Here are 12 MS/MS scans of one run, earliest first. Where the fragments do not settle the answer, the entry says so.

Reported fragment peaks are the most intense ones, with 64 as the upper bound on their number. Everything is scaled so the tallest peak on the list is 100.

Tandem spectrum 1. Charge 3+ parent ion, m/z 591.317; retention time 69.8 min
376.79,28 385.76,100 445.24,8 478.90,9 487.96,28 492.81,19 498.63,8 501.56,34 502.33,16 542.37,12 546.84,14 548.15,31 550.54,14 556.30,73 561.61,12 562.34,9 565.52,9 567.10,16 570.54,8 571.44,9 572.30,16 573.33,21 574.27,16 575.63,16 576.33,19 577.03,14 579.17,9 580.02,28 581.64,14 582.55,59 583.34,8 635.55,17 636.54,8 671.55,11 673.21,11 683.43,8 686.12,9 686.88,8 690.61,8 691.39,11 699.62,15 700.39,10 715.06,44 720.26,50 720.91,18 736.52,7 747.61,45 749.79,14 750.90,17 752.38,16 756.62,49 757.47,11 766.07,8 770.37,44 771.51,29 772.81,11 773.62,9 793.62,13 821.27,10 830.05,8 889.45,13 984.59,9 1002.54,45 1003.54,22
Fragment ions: 572.30 y6, 673.21 y7 +T, 770.37 y8 +P, 385.76 y8(2+), 756.62 y14(2+), 830.05 y15(2+) +F, 889.45 b7, 445.24 b7(2+), 1002.54 b8 +L, 501.56 b8(2+), 550.54 b9(2+) +P, 736.52 b13(2+), 1003.54 b8 13C
Proposed sequence: LFIFH[+57.0215]SSLPTAEAPGK
Posterior probability: 65%
Not ruled out: [+57.0215]-LFIFHSSLPTAEAPGK (prob. 5%); anything else (prob. 30%)
Same sequence; the site is what is uncertain.

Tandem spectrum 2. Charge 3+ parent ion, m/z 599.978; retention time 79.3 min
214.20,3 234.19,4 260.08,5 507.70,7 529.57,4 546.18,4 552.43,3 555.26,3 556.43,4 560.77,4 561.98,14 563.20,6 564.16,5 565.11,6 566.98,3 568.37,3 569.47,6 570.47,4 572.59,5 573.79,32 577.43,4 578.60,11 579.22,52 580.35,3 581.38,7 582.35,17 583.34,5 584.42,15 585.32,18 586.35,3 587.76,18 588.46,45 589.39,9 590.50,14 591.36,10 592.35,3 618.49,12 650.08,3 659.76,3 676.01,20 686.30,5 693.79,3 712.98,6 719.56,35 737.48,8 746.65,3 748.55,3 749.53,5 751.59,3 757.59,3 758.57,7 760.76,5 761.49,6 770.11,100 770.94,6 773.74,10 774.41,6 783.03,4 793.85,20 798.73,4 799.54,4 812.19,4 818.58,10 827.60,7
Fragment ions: 234.19 y2 +SK, 686.30 y6, 561.98 y10(2+), 618.49 y11(2+) +I, 676.01 y12(2+) +D, 719.56 y13(2+) +S, 770.11 y14(2+) +T, 260.08 b2 +[+57.0215]-SD, 582.35 y5-NH3, 818.58 y15-H2O(2+), 583.34 y5-NH3 13C
Proposed sequence: [+57.0215]-SDTSDIPLLLSHVESK
Posterior probability: 75%
Not ruled out: SD[+57.0215]TSDIPLLLSHVESK (prob. 10%); anything else (prob. 15%)
Same sequence; the site is what is uncertain.

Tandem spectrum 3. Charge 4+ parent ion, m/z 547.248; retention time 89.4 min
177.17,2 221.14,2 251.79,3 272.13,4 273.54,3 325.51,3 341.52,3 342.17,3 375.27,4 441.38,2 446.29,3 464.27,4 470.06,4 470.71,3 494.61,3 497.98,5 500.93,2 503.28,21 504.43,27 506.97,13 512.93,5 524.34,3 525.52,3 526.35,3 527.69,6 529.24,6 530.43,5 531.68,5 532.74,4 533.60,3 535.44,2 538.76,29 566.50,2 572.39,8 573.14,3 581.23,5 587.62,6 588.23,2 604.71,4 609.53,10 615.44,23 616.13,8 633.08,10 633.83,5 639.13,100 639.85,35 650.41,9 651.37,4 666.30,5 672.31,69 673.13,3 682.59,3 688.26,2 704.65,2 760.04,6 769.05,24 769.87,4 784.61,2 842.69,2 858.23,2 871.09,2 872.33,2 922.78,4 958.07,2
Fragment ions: 375.27 y3 +VEK, 446.29 y4 +A, 503.28 y5 +G, 650.41 y6 +F, 506.97 y9(2+) +FSQ, 639.85 y11(2+) +EH, 572.39 y15(3+), 615.44 y16(3+) +E, 958.07 y17(2+) +A, 639.13 y17(3+), 672.31 y18(3+) +V, 272.13 b3 +GDV, 529.24 b6 +AEG, 769.05 b14(2+), 609.53 y16-H2O(3+), 651.37 y6 13C
Proposed sequence: GDVAEGDLIEHFSQFGAVEK, carrying a calcium ion in place of two protons (+37.947 Da) at an undetermined site
Posterior probability: 90%

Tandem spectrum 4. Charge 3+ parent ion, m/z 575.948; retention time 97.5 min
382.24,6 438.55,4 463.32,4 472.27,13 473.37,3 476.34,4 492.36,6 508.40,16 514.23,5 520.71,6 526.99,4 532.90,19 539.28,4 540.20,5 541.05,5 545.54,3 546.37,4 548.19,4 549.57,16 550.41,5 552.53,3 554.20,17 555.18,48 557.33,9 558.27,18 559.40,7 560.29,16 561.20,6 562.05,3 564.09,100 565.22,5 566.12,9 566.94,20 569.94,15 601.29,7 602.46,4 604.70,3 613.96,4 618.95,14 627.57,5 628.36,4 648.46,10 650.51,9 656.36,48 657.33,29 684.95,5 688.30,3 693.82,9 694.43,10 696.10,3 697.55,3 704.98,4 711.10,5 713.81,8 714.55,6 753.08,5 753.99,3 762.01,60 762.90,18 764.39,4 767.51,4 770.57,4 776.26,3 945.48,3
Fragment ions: 472.27 y4, 601.29 y5 +E, 714.55 y6 +L, 945.48 y9 +GSS, 549.57 y10(2+) +D[+37.9469], 713.81 y13(2+) +ISQ, 648.46 y12-H2O(2+), 554.20 b11-H2O(2+), 618.95 b12-H2O(2+), 569.94 prec-H2O(3+), 602.46 y5 13C
Proposed sequence: EGLISQDGSSLEALLR + a calcium ion in place of two protons (+37.947 Da) (site open)
Posterior probability: 90%

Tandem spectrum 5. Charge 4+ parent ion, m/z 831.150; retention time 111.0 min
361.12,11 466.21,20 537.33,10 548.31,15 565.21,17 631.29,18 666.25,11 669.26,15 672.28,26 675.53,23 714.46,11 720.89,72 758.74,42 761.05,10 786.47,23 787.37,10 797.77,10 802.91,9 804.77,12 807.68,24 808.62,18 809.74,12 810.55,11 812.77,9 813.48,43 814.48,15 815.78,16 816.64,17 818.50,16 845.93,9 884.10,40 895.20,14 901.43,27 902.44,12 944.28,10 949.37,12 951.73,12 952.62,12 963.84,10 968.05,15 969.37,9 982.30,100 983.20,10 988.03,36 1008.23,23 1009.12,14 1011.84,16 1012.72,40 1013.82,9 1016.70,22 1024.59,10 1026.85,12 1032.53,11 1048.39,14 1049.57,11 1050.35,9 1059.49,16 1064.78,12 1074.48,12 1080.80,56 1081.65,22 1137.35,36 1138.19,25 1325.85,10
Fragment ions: 361.12 y2 +WR, 672.28 y5 +PVD, 786.47 y6 +N, 901.43 y7 +D, 1048.39 y8 +F, 761.05 b13(2+), 1016.70 b17(2+), 1080.80 b18(2+) +Q, 720.89 b18(3+), 1137.35 b19(2+) +I, 758.74 b19(3+), 807.68 b20(3+) +F, 884.10 b22(3+) +DN, 949.37 b24(3+) +PV, 787.37 y6 13C, 902.44 y7 13C, 1049.57 y8 13C
Proposed sequence: LLSTSHYDTDHLHPDLWQIFDNPVDWR isolated at M+1
Posterior probability: 90%
PTMs: none | Molecular formula: C152H214N40O45 | Calculated mass: 3319.5687 Da | Residues whose order the peaks leave open: L1-H13, P14-W17, P23-V24, W26-R27

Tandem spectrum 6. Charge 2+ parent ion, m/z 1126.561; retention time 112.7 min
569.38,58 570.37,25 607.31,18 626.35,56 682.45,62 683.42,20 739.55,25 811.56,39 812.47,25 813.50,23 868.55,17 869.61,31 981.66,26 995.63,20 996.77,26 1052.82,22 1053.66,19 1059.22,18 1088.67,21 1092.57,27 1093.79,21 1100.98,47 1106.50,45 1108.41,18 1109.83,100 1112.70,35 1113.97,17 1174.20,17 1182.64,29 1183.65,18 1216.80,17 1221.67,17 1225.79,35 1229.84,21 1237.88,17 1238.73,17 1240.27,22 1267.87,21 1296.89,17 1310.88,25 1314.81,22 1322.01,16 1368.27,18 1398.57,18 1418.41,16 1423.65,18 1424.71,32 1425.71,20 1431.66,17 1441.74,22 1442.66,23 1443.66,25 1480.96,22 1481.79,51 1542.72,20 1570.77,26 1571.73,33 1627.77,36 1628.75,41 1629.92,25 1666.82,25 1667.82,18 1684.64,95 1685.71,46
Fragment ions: 569.38 y5, 682.45 y6 +L, 811.56 y7 +E, 995.63 y9 +AI, 1237.88 y11 +IE, 1480.96 y13 +GE[+57.0215], 1627.77 y14 +F, 1441.74 b12, 1570.77 b13 +E, 607.31 b5-H2O, 1423.65 b12-H2O, 1424.71 b12-NH3, 1666.82 b14-NH3, 1542.72 a13, 570.37 y5 13C, 683.42 y6 13C, 812.47 y7 13C, 1425.71 b12-NH3 13C, 1442.66 b12 13C, 1628.75 y14 13C, 1667.82 b14-NH3 13C
Proposed sequence: EYFGQFGE[+57.0215]IEAIELPIDPK
Posterior probability: 30%
Not ruled out: anything else (prob. 70%)

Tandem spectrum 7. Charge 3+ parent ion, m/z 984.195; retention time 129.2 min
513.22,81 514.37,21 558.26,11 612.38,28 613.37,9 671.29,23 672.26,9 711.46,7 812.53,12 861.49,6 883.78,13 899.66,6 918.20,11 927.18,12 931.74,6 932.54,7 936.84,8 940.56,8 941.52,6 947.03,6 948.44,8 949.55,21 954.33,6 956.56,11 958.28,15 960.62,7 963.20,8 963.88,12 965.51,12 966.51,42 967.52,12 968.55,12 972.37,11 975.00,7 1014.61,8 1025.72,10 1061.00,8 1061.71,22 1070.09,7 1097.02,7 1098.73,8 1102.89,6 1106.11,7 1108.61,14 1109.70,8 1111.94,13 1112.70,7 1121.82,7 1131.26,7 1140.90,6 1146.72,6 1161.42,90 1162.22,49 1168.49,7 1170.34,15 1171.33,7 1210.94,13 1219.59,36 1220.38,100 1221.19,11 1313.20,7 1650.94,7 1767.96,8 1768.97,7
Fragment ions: 513.22 y5, 612.38 y6 +V, 711.46 y7 +V, 812.53 y8 +T, 883.78 y9 +A, 1140.90 y22(2+), 558.26 b6, 671.29 b7 +I, 1108.61 b11, 1070.09 b21(2+), 1170.34 b23(2+) +TV, 1219.59 b24(2+) +V, 966.51 y10-H2O, 1025.72 b20-H2O(2+), 1111.94 b22-H2O(2+), 1161.42 b23-H2O(2+), 1210.94 y12 or b24-H2O(2+), 514.37 y5 13C, 613.37 y6 13C, 672.26 b7 13C, 967.52 y10-H2O 13C, 1109.70 b11 13C
Proposed sequence: [+57.0215]-VGSAADIPINISETDLSLLTATVVPPSGR
Posterior probability: 40%
Not ruled out: anything else (prob. 60%)

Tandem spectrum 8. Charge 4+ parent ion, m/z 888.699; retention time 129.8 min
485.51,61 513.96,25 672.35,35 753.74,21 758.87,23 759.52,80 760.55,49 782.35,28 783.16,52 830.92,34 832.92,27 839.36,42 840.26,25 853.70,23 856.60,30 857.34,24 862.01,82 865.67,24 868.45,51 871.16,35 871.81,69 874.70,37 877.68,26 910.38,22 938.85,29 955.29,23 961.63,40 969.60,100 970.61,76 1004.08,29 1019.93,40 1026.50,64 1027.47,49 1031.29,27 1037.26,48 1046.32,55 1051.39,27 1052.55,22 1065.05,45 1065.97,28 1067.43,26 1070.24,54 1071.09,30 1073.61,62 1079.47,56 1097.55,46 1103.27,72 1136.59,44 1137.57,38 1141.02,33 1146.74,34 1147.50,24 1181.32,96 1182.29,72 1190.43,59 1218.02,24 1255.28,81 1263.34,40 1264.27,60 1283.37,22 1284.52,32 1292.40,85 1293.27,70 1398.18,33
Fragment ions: none made
Proposed sequence: no reliable match

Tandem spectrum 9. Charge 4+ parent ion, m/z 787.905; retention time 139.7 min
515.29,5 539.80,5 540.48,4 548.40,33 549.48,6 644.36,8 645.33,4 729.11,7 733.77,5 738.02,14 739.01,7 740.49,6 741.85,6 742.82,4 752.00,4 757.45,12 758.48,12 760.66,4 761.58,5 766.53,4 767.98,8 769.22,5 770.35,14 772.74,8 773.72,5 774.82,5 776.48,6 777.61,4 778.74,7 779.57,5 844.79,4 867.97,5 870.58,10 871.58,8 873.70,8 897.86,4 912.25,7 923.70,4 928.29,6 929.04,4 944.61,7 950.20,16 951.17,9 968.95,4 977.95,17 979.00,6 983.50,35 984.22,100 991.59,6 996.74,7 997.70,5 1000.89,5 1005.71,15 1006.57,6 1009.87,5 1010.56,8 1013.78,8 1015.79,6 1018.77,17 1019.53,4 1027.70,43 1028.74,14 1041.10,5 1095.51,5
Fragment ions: none made
Proposed sequence: no confident match

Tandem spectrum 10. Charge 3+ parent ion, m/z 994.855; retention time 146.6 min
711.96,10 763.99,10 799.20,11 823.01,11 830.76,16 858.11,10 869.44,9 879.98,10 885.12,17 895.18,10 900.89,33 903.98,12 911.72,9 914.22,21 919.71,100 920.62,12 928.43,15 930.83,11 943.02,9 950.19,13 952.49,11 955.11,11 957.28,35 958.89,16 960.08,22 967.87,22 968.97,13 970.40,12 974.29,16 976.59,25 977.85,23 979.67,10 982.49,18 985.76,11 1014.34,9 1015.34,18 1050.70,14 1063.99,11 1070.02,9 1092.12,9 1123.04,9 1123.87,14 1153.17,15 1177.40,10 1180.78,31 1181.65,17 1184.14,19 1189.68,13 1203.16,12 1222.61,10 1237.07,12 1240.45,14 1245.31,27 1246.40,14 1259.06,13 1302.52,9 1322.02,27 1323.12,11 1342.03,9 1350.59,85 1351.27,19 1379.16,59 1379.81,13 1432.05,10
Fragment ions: none made
Proposed sequence: none found

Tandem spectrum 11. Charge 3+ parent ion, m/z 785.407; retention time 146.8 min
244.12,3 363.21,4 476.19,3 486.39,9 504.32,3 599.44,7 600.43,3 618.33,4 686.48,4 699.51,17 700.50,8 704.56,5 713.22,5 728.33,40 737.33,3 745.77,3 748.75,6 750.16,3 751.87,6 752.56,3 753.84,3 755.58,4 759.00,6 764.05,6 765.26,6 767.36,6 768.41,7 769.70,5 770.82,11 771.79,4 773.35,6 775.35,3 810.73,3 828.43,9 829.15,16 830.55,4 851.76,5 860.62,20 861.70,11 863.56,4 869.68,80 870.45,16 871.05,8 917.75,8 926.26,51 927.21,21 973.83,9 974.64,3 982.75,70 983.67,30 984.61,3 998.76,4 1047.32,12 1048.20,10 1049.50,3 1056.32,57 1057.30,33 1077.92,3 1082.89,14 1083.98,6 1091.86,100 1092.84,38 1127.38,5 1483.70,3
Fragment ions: 737.33 y7, 869.68 y16(2+), 926.26 y17(2+) +L, 982.75 y18(2+) +L, 1056.32 y19(2+) +F, 1091.86 y20(2+) +A, 1127.38 y21(2+) +A, 244.12 b3 +TAA, 504.32 b5 +FL, 751.87 b14(2+), 998.76 b19(2+), 860.62 y16-H2O(2+), 1047.32 y19-H2O(2+), 486.39 b5-H2O, 599.44 b6-H2O, 829.15 b16-H2O(2+), 363.21 a4, 973.83 y18-H2O(2+) or y18-NH3(2+), 1082.89 y20-H2O(2+) or y20-NH3(2+)
Proposed sequence: TAAFLLPILSQIYADGPGEALR plus a calcium ion in place of two protons (+37.947 Da), site not determined
Posterior probability: 40%
Not ruled out: GLQGTYQDVGSLHIGDVQLEKP (prob. 10%); anything else (prob. 50%)
Different peptides fit this precursor.

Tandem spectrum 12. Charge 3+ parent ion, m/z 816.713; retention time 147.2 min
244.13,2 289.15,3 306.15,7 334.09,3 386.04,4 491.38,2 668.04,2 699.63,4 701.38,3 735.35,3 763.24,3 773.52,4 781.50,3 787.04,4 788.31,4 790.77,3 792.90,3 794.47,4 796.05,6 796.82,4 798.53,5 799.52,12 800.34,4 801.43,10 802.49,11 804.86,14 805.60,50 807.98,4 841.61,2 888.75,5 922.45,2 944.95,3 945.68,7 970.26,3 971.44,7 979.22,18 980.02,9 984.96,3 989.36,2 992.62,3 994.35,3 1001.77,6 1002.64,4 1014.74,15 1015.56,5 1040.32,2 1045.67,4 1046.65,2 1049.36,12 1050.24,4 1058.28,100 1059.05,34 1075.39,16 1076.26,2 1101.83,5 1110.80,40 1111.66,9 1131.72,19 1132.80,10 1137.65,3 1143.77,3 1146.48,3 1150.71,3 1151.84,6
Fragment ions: none made
Proposed sequence: unidentified

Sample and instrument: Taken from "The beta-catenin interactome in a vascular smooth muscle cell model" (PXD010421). Organism: Rattus norvegicus. NP-40 lysates immunoprecipitated with anti-beta-catenin or rabbit serum on agarose beads, ammonium hydroxide elution, DTT/iodoacetamide, trypsin digestion; nanoLC C18 60 min gradient, Orbitrap Elite, CID MS/MS in ion trap. Sample conditions: strain: A10 (ATCC CRL-1476); material: aortic vascular smooth muscle cells; medium: high glucose DMEM with 10% fetal bovine serum; treatment: rabbit serum control pull-down; extract: immunoprecipitate eluate. The peptides come from proteins digested with trypsin. Fragmentation: CID; instrument: LTQ Orbitrap Elite. Fragment masses are of low resolution, good to about 0.5 m/z.